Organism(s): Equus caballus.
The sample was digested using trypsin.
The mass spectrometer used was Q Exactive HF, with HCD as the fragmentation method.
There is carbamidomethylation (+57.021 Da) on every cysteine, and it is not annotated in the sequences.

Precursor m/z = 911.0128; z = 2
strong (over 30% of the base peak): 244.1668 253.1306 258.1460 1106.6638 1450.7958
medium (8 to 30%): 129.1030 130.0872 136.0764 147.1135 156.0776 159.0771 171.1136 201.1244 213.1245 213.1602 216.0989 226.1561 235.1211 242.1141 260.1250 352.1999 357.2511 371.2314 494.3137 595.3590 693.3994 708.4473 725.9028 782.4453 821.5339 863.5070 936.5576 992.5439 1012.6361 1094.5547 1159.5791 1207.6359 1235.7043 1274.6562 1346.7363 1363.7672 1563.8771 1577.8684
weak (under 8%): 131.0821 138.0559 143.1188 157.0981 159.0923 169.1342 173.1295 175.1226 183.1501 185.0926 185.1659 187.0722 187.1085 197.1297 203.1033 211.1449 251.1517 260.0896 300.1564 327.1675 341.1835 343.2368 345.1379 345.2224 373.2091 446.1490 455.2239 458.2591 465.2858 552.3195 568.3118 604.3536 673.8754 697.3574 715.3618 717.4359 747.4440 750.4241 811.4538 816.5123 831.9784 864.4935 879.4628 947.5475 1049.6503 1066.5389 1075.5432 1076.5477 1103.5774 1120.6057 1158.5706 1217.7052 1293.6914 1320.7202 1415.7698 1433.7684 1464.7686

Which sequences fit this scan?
{"SAVLSQEGIDILTHLPK": 0.99}

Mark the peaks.
147.1135 -> y1 | 244.1668 -> y2 | 357.2511 -> y3 | 494.3137 -> y4 | 595.3590 -> y5 | 708.4473 -> y6 | 821.5339 -> y7 | 936.5576 -> y8 | 1049.6503 -> y9 | 1106.6638 -> y10 | 1235.7043 -> y11 | 1363.7672 -> y12 | 1450.7958 -> y13 | 725.9028 -> y13(2+) | 1563.8771 -> y14 | 782.4453 -> y14(2+) | 831.9784 -> y15(2+) | 159.0771 -> b2 | 258.1460 -> b3 | 371.2314 -> b4 | 458.2591 -> b5 | 715.3618 -> b7 | 1464.7686 -> b14 | 1577.8684 -> b15 | 129.1030 -> y1-H2O | 130.0872 -> y1-NH3 | 226.1561 -> y2-H2O | 1217.7052 -> y11-H2O | 1346.7363 -> y12-NH3 | 673.8754 -> y12-NH3(2+) | 1433.7684 -> y13-NH3 | 568.3118 -> b6-H2O | 697.3574 -> b7-H2O | 131.0821 -> a2 | 343.2368 -> a4 | 143.1188 -> int AV-CO | 171.1136 -> int AV | 173.1295 -> int LS-CO | 183.1501 -> int LP-CO | 185.1659 -> int VL-CO | 187.0722 -> int EG | 201.1244 -> int LS | 211.1449 -> int LP | 213.1602 -> int VL | 216.0989 -> int SQ | 251.1517 -> int HL | 300.1564 -> int EGI | 352.1999 -> int LTH | 465.2858 -> int ILTH

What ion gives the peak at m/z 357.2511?
m/z 357.2511 is labelled y3, which refers to the last 3 residues (LPK), charge 1+.

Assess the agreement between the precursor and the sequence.
Calculated m/z 911.0095 implies an error of +3.7 ppm.